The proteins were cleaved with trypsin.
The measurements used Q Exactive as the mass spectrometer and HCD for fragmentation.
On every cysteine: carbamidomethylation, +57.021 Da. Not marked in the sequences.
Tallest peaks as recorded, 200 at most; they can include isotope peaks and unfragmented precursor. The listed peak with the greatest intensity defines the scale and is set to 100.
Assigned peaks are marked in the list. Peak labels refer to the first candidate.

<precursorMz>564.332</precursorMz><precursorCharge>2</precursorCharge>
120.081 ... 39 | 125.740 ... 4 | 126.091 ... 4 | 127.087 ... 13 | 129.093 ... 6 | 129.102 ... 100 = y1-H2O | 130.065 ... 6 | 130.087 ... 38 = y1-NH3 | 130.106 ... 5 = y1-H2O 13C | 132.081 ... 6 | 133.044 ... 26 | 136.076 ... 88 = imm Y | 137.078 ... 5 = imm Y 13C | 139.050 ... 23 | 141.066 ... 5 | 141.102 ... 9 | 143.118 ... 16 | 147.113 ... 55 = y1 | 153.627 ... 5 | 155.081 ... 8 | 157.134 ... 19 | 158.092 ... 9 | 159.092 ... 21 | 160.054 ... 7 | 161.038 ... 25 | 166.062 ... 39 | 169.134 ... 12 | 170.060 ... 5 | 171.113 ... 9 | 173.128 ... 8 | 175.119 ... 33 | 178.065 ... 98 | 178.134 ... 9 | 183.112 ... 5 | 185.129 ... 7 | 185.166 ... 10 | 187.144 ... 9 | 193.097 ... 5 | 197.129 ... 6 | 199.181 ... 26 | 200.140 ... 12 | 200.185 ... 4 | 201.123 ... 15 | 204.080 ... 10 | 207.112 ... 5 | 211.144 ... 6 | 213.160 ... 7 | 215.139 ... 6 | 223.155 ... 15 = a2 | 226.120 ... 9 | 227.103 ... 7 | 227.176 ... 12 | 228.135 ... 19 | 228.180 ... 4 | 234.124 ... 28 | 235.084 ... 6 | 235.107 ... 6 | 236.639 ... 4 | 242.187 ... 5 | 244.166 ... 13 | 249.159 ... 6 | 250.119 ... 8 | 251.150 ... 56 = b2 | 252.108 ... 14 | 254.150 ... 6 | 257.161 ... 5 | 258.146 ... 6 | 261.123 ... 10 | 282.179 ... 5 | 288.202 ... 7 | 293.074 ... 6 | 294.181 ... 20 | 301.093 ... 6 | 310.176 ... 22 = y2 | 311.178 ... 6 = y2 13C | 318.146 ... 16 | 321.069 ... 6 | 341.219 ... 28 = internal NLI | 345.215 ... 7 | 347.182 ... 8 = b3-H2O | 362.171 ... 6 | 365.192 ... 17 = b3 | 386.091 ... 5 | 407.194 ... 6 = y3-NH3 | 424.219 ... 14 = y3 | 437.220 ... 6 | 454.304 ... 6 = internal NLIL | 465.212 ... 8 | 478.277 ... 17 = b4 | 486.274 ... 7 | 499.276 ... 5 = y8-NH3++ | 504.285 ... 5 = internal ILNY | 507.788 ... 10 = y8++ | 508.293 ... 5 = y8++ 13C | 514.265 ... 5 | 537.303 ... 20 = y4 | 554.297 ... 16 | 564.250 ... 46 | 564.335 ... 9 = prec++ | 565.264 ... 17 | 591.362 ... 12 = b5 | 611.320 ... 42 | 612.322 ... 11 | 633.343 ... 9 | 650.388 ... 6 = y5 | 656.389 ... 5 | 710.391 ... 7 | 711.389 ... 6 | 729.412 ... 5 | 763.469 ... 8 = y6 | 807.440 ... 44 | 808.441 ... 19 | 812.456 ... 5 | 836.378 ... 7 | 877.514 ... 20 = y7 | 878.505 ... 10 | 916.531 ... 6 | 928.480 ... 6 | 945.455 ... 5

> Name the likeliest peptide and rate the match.
#1 IHNLILNYK [99%]

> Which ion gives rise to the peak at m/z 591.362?
The peak at m/z 591.362 is assigned to b5, which represents the first 5 residues (IHNLI), charge 1+.

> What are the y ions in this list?
y1, y2, y3, y4, y5, y6, y7 and y8.